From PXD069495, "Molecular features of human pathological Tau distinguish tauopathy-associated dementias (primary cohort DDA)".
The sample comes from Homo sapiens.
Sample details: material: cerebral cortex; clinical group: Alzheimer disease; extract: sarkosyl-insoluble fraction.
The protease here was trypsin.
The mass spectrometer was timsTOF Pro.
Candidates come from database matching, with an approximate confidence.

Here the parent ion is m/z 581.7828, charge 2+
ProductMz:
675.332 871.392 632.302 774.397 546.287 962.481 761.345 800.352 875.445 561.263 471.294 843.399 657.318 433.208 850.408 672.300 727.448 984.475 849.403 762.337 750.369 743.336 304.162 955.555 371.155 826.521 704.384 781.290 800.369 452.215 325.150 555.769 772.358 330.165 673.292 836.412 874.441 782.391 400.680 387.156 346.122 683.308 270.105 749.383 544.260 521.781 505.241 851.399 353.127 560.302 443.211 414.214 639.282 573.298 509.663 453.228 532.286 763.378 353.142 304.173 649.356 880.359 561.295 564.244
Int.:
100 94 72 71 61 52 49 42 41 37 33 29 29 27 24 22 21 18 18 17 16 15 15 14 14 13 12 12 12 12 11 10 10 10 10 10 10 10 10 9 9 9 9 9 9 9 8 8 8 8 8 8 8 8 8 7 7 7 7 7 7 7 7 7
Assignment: EASTVEIEER
Confidence: almost certain, 99%
Mass error: -0.3 ppm | Explained intensity: 33% | Cleavages seen: 7 of 9 | Protein: Septin-2 (SEPTIN2, Q15019) | Protein positions: 82-91 | Precursor neutral mass: 1161.551 Da | Specificity: one end was not made by the enzyme
Peaks accounted for: 675.332 y5; 774.397 y6; 546.287 y4; 962.481 y8; 875.445 y7; 657.318 y5-H2O; 433.208 y3; 304.162 y2; 371.155 b4-H2O; 330.165 TVE internal; 270.105 b3-H2O